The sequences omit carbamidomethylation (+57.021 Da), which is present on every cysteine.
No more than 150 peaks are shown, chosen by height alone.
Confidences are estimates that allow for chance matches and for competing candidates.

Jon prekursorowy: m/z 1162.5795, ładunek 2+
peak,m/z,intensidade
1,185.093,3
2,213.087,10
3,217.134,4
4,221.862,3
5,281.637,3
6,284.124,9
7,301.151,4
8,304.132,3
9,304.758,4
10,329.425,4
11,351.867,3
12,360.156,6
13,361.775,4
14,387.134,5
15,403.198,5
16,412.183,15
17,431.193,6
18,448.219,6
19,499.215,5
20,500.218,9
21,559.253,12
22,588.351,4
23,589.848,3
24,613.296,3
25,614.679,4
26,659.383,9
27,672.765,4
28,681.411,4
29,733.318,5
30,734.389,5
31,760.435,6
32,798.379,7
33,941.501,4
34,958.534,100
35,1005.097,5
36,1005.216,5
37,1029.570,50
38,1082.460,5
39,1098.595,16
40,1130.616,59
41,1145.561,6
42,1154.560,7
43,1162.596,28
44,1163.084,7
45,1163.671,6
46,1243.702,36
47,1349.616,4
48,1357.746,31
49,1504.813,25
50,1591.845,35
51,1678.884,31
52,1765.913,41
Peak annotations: 588.351: y5; 659.383: y6 +A; 760.435: y7 +T; 958.534: y9 +PT; 1029.570: y10 +A; 1130.616: y11 +T; 1243.702: y12 +L; 1357.746: y13 +N; 1504.813: y14 +F; 1591.845: y15 +S; 1678.884: y16 +S; 1765.913: y17 +S; 360.156: b3 +FPD; 431.193: b4 +A; 559.253: b5 +Q; 733.318: b7 +SS; 941.501: y9-17; 217.134: a2; 403.198: a4; 185.093: internal PD-28; 213.087: internal PD; 284.124: internal PDA; 412.183: internal PDAQ; 499.215: internal PDAQS
ID: FPDAQSSSFNLTAPTTASNLVR [0.99]
Mods: none
Chemical formula: C101H158N28O35
Bonds covered: 14 of 21
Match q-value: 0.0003
Taxon: Saccharomyces cerevisiae
Residues the ladder does not order: F1-D3, P14-T15, S18-R22

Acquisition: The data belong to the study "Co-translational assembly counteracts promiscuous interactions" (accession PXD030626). The material is from Saccharomyces cerevisiae. Sample conditions: material: affinity pull-down eluate. Digestion: trypsin. Analysis was carried out on Orbitrap Fusion Lumos. Processing: isotope clusters collapsed and converted to charge 1; other peaks left as measured.